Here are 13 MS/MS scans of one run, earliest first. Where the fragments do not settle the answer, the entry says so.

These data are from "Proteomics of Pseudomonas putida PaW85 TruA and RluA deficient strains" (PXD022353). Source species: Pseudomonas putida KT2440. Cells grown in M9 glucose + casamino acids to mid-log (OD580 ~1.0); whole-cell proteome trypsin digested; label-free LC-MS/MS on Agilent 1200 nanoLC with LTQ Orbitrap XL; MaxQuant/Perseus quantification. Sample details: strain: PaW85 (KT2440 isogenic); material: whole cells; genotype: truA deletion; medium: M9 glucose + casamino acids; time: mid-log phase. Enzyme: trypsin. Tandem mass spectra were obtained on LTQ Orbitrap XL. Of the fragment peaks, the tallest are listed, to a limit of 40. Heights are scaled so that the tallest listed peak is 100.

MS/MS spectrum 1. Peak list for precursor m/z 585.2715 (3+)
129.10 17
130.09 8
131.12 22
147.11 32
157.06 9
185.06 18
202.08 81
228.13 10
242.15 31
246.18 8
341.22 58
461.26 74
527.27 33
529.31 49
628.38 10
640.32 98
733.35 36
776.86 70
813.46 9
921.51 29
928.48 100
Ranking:
#1 SNSGEGGEDPSRYGTIK [strong, 90%]
Measured neutral mass: 1752.793 Da
Order not shown by the fragments: S1-N2, G4-E5, G6-D9, P10-I16
Peaks accounted for: y1 +K = 147.11 | y8 = 921.51 | y8²⁺ = 461.26 | y12²⁺ = 640.32 | y14²⁺ +GE = 733.35 | y15²⁺ +S = 776.86 | b2 +SN = 202.08 | y1-H2O = 129.10 | y1-NH3 = 130.09 | b2-NH3 = 185.06
Further peaks fit a co-eluting peptide: LQDGQVSAPVR, charge 2, m/z 585.32; its peaks: b2 = 242.15 | y5 = 529.31 | y6 = 628.38 | y8 = 813.46 | y9 = 928.48

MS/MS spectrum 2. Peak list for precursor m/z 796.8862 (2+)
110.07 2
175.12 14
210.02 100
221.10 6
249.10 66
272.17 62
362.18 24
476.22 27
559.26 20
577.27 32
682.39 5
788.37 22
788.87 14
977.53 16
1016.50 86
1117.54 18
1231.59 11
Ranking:
#1 (-17.03)-QHLNTPSEEGQTLR [strong, 90%]
Measured neutral mass: 1591.758 Da
Order not shown by the fragments: Q1-H2, P6-L13
Peaks accounted for: y1 +R = 175.12 | y9 = 1016.50 | y10 +T = 1117.54 | y11 +N = 1231.59 | b2 +(-17.03)-QH = 249.10 | b3 +L = 362.18 | b4 +N = 476.22 | b5 +T = 577.27 | b5-H2O = 559.26 | a2 = 221.10 | precursor-NH3²⁺ = 788.37 | Imm-H = 110.07

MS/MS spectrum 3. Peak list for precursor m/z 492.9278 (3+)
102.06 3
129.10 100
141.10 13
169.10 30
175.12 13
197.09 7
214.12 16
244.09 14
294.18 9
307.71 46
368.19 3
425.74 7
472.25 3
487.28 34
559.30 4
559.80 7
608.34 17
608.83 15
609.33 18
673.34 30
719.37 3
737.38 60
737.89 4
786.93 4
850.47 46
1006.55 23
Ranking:
#1 VNEQGVIEDAKFK [very strong, 99%]
Measured neutral mass: 1475.762 Da
Order not shown by the fragments: V1-N2, E3-Q4, G5-V6, D9-K11, F12-K13
Peaks accounted for: y2 +FK = 294.18 | y5 +DAK = 608.34 | y6 +E = 737.38 | y7 +I = 850.47 | y7²⁺ = 425.74 | y9 +GV = 1006.55 | b2 +VN = 214.12 | y1-H2O = 129.10 | y6-H2O = 719.37 | y10-NH3²⁺ = 559.30 | b2-NH3 = 197.09 | Imm-E = 102.06

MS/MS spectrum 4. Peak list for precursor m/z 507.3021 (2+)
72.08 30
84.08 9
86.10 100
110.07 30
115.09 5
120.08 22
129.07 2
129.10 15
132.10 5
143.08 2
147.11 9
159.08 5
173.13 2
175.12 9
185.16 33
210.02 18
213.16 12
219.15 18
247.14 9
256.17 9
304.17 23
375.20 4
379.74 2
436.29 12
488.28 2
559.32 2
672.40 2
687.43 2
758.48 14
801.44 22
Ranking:
#1 VIELALAER [moderate, 70%]
#2 VIELAIAER [very weak, 30%]
Leucine and isoleucine cannot be told apart here.
Measured neutral mass: 1012.590 Da
Peaks accounted for (first sequence): y1 +R = 175.12 | y2 +E = 304.17 | y3 +A = 375.20 | y4 +L = 488.28 | y5 +A = 559.32 | y6 +L = 672.40 | y7 +E = 801.44 | b2 +VI = 213.16 | a2 = 185.16 | int. ALA = 256.17 | Imm-V = 72.08 | Imm-L/I = 86.10

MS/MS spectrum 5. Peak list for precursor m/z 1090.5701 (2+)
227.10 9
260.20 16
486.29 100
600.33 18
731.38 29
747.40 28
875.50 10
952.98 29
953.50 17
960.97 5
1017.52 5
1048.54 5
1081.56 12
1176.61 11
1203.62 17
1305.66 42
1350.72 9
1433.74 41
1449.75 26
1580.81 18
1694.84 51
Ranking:
#1 FKAEASLKEQAFVMNPEIK [very strong, 99%]
Measured neutral mass: 2179.126 Da
Order not shown by the fragments: F1-K2, A3-L7, P16-E17
Peaks accounted for: y2 +IK = 260.20 | y4 +PE = 486.29 | y5 +N = 600.33 | y6 +M = 731.38 | y9 +AFV = 1048.54 | y10 +Q = 1176.61 | y11 +E = 1305.66 | y12 +K = 1433.74 | y17²⁺ = 952.98 | b7 = 747.40 | b8 +K = 875.50 | b11 +EQA = 1203.62 | b12 +F = 1350.72 | b13 +V = 1449.75 | b14 +M = 1580.81 | b15 +N = 1694.84 | b17²⁺ +PE = 960.97 | b18²⁺ +I = 1017.52 | precursor-H2O²⁺ = 1081.56 | int. PE = 227.10

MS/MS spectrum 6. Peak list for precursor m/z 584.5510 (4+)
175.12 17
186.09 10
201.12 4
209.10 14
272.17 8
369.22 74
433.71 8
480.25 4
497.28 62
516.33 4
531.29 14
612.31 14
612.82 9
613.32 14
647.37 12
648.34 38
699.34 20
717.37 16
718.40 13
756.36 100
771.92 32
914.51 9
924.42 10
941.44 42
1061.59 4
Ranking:
#1 KIKDLGMGAFYAVGQGSDQPPR [very strong, 99%]
Measured neutral mass: 2334.175 Da
Order not shown by the fragments: K1-A9, G14-Q15
Peaks accounted for: y1 +R = 175.12 | y2 +P = 272.17 | y3 +P = 369.22 | y4 +Q = 497.28 | y5 +D = 612.31 | y6 +S = 699.34 | y7 +G = 756.36 | y9 +GQ = 941.44 | b9 = 914.51 | b10 +F = 1061.59 | b10²⁺ = 531.29 | b11²⁺ +Y = 612.82 | b12²⁺ +A = 648.34 | y4-NH3 = 480.25 | y8-H2O²⁺ = 433.71 | y9-NH3 = 924.42 | b14-H2O²⁺ = 717.37 | int. GQ = 186.09 | b11²⁺+i = 613.32

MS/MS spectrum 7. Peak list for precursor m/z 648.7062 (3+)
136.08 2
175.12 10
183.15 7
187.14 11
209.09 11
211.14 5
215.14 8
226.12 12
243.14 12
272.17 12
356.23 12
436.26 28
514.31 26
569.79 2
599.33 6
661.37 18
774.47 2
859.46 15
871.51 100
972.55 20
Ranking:
#1 NKILFENLTPLFPNKR [very strong, 99%]
Measured neutral mass: 1943.097 Da
Order not shown by the fragments: N1-K2, L4-N7, P10-L11, P13-K15
Peaks accounted for: y1 +R = 175.12 | y4 +PNK = 514.31 | y5 +F = 661.37 | y7 +PL = 871.51 | y7²⁺ = 436.26 | b2 +NK = 243.14 | b3 +I = 356.23 | b7 = 859.46 | b8 +L = 972.55 | b2-NH3 = 226.12 | int. PL-CO = 183.15 | int. LT-CO = 187.14 | int. PL = 211.14 | int. LT = 215.14

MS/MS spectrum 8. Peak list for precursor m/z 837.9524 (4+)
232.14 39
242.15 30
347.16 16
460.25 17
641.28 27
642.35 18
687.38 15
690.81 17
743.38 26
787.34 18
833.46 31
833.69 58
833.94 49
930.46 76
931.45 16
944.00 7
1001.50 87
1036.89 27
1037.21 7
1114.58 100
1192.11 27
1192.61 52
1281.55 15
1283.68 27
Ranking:
#1 QLIQQAGVKPGTEITLWAMPVQRPYNPNAK [very weak, 30%]
#2 QLLQQAGVKPGTEITLWAMPVQRPYNPNAK [very weak, 30%]
Leucine and isoleucine cannot be told apart here.
Measured neutral mass: 3347.780 Da
Peaks accounted for (first sequence): y11 = 1283.68 | y13²⁺ +AM = 743.38 | y21²⁺ = 1192.11 | b2 +QL = 242.15 | precursor-H2O⁴⁺ = 833.46 | precursor-NH3⁴⁺ = 833.69 | precursor-NH3⁴⁺+i = 833.94 | y21²⁺+i = 1192.61

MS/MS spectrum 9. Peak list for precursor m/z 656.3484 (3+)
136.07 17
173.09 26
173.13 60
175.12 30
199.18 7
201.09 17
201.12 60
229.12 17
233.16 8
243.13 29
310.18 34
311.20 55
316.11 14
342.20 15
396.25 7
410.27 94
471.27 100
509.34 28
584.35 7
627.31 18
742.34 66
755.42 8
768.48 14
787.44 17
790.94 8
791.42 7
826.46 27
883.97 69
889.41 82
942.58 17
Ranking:
#1 AEDAAEDRILDALLPQAR [strong, 90%]
Measured neutral mass: 1966.023 Da
Order not shown by the fragments: A1-E2, E6-D11, A12-L13, P15-A17
Peaks accounted for: y1 +R = 175.12 | y4 +PQA = 471.27 | y5 +L = 584.35 | y7 +AL = 768.48 | y13²⁺ = 755.42 | y14²⁺ +A = 790.94 | y15²⁺ +A = 826.46 | y16²⁺ +D = 883.97 | b2 +AE = 201.09 | b3 +D = 316.11 | a2 = 173.09 | int. ILD = 342.20

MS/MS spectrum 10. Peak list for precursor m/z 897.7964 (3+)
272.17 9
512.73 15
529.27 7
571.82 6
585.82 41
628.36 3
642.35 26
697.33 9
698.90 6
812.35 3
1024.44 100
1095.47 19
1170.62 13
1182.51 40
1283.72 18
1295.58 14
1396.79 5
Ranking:
#1 YGIEVGRPANLLLLSAPDDYEMVR [strong, 90%]
Measured neutral mass: 2690.367 Da
Order not shown by the fragments: Y1-N10, P17-D18, Y20-R24
Peaks accounted for: y5 = 697.33 | y6 +D = 812.35 | y8 +PD = 1024.44 | y8²⁺ = 512.73 | y9 +A = 1095.47 | y10 +S = 1182.51 | y11 +L = 1295.58 | b10²⁺ = 529.27 | b11 +L = 1170.62 | b11²⁺ = 585.82 | b12 +L = 1283.72 | b12²⁺ = 642.35 | b13 +L = 1396.79 | b13²⁺ = 698.90

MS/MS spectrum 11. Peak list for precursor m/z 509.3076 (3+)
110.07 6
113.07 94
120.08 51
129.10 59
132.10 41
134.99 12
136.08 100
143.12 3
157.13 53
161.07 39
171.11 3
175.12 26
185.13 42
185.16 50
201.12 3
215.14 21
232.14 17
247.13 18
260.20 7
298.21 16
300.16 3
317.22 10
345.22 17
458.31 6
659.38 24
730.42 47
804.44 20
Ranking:
#1 LGLGLGSVVASNLLGR [strong, 90%]
Measured neutral mass: 1524.901 Da
Order not shown by the fragments: L1-G2, L3-V9, S11-N12
Peaks accounted for: y1 +R = 175.12 | y2 +G = 232.14 | y3 +L = 345.22 | y4 +L = 458.31 | y6 +SN = 659.38 | y7 +A = 730.42 | b2 +LG = 171.11 | a2 = 143.12

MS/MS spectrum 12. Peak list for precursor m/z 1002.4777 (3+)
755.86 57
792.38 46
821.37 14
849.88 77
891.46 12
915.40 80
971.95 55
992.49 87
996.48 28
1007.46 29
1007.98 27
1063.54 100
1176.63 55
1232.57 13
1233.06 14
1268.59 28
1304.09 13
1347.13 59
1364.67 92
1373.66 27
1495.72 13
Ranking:
#1 GAALSAAGMDRVTGDHMGMLATVMNGLAMR [strong, 90%]
Measured neutral mass: 3004.411 Da
Order not shown by the fragments: G1-L4, S5-A7, G8-D15, M24-R30
Peaks accounted for: y7 = 792.38 | y8 +V = 891.46 | y9 +T = 992.49 | y10 +A = 1063.54 | y11 +L = 1176.63 | y13 +GM = 1364.67 | y14 +M = 1495.72 | y23²⁺ = 1232.57 | y26²⁺ +SAA = 1347.13 | b15 = 1373.66 | b16²⁺ +H = 755.86 | b17²⁺ +M = 821.37 | b18²⁺ +G = 849.88 | b19²⁺ +M = 915.40 | b20²⁺ +L = 971.95 | b21²⁺ +A = 1007.46 | precursor-H2O³⁺ = 996.48

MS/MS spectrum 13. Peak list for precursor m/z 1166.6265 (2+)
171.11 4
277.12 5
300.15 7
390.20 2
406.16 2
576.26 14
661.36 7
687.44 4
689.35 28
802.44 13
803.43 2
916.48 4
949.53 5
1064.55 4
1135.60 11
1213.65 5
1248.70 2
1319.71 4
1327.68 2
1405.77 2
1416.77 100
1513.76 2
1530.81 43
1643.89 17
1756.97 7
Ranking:
#1 GIEFELLNPALADFDLEKLGK [very strong, 99%]
Measured neutral mass: 2331.238 Da
Order not shown by the fragments: G1-I2, F4-E5, F14-D15, L16-K21
Peaks accounted for: y6 = 687.44 | y8 +FD = 949.53 | y9 +D = 1064.55 | y10 +A = 1135.60 | y11 +L = 1248.70 | y12 +A = 1319.71 | y13 +P = 1416.77 | y15 +LN = 1643.89 | y16 +L = 1756.97 | b2 +GI = 171.11 | b3 +E = 300.15 | b5 +FE = 576.26 | b6 +L = 689.35 | b7 +L = 802.44 | b8 +N = 916.48 | b14-NH3 = 1513.76 | int. EF = 277.12 | int. IEF = 390.20 | int. EFE = 406.16